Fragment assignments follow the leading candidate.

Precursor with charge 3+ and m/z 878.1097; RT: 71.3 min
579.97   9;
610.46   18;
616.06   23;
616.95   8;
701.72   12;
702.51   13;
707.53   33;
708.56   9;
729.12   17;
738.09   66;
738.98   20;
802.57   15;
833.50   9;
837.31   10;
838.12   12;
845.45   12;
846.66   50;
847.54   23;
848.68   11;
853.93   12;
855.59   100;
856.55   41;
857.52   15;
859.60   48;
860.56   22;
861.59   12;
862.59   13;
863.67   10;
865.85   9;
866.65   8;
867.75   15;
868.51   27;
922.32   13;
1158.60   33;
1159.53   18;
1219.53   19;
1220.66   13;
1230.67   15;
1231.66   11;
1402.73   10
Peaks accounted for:
b16^2 855.59
y15^2 738.09
b13^2 707.53
b10 1158.60
y12 1219.53
y12^2 610.46
b10 13C 1159.53
y16^2 802.57
y9 922.32
y12 13C 1220.66
y17^2 838.12
b7 845.45
b10^2 579.97
Proposed peptides:
1) YHNLFGLLAEPGTPSITLNDSSTGK 90%
Molecular formula: C117H182N30O39
Calculated mass: 2631.3180 Da
Precursor mass error: -4.1 ppm
Matched intensity: 43%
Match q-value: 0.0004
Precursor neutral mass: 2631.307 Da
Stretches of unproven order: Y1-L7, P11-T13, P14-I16, T17-K25

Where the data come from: The study covers Streptococcus agalactiae FSL S3-026 and Streptococcus dysgalactiae subsp. equisimilis SK1249. Peptidoglycan digests were filtered (5 kDa) and C18-desalted; gel bands and FASP-digested fractions were trypsin-digested. Nano-LC C18 reversed phase, data-dependent HCD on Q Exactive Plus or Orbitrap Fusion. Proteolysis: trypsin. Fragment tolerance: 0.5 m/z.